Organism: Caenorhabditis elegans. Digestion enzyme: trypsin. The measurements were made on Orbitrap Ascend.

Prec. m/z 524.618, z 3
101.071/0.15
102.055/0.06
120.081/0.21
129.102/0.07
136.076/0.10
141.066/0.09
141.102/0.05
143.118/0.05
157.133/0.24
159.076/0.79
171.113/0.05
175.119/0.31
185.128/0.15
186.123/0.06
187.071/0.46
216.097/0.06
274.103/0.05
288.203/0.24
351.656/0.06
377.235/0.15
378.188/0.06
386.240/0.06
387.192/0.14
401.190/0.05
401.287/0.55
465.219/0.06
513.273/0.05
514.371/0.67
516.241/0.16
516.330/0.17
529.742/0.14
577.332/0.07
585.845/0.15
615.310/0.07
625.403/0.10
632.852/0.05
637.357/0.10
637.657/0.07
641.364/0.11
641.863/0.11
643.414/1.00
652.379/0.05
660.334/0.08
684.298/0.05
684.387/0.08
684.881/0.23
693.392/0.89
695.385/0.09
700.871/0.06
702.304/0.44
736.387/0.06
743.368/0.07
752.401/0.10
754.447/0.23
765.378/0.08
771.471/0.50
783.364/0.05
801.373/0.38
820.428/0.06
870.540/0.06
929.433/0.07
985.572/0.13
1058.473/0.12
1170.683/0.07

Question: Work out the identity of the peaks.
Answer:
101.07  Imm-Q
102.06  Imm-E
159.08  a2
175.12  y1
187.07  b2
216.10  internal SQ
274.10  b3
288.20  y2
351.66  b6²⁺
377.24  y6-H2O²⁺
386.24  y6²⁺
401.19  b7²⁺
401.29  y3
465.22  b8²⁺
514.37  y4
516.24  internal SQK(+57.02)D
529.74  b9²⁺
577.33  y9-NH3²⁺
585.85  y9²⁺
625.40  y5-H2O
641.36  y10-NH3²⁺
641.86  y10-NH3²⁺ isotope
643.41  y5
684.30  b6-H2O
684.39  y11-H2O²⁺
684.88  y11-NH3²⁺
693.39  y11²⁺
702.30  b6
754.45  y6-NH3
771.47  y6
783.36  b7-H2O
801.37  b7
870.54  y7
929.43  b8
985.57  y8
1058.47  b9
1170.68  y9

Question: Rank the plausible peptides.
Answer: DASQK(+57.02)DVQELLLR (85%); or none of these (15%)

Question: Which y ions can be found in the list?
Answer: y1, y2, y3, y4, y5, y6, y7, y8, y9 and y11.

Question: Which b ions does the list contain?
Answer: b2, b3, b6, b7, b8 and b9.

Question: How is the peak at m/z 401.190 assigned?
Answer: At m/z 401.190: b7²⁺, corresponding to the first 7 residues (DASQKDV), charge 2+.